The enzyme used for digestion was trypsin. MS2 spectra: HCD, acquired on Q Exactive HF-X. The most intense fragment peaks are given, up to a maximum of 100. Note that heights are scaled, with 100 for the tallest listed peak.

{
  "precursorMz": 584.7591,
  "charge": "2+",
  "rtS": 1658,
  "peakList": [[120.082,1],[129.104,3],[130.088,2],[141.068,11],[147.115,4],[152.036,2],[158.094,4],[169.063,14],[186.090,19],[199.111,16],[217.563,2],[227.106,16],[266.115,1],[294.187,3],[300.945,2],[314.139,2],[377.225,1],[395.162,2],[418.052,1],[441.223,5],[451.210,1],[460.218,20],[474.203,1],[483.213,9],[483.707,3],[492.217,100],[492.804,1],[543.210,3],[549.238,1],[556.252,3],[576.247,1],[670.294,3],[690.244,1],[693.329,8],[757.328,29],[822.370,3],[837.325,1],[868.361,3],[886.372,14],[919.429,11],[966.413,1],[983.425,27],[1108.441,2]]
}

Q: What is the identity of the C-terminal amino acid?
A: Lysine (K)

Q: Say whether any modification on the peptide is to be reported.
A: Yes, report oxidation on M8.

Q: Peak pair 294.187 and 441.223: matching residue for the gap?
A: Subtraction gives 147.036, which matches the residue mass of methionine (M) with oxidation (147.035).

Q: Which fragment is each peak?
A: y1 +K at 147.115, y2 +F at 294.187, y3 +M(+15.99) at 441.223, y4 +D at 556.252, y5 +N at 670.294, y6 +S at 757.328, y7 +E at 886.372, y8 +P at 983.425, y8^2+ at 492.217, y9^2+ +N at 549.238, b2 +AN at 186.090, y1-H2O at 129.104, y1-NH3 at 130.088, y3-CH4SO at 377.225, y6-CH4SO at 693.329, y7-CH4SO at 822.370, y7-H2O at 868.361, y8-CH4SO at 919.429, y8-CH4SO^2+ at 460.218, y8-H2O^2+ at 483.213, y8-NH3^2+ at 483.707, b2-NH3 at 169.063, b3-NH3 at 266.115, b4-NH3 at 395.162, a2 at 158.094, prec-NH3^2+ at 576.247, internal PE-CO at 199.111, internal PE at 227.106, internal PES at 314.139, internal PESND at 543.210, immonium F at 120.082

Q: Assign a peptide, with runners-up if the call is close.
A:
#1 ANPESNDM(+15.99)FK [99%]

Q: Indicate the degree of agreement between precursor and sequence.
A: The error is +14.5 ppm relative to the theoretical m/z of 584.7506.

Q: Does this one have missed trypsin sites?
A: None were missed.

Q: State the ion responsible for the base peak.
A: At m/z 492.217 the ion is y8^2+, which denotes the last 8 residues (PESNDMFK), charge 2+.

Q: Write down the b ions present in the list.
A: b2.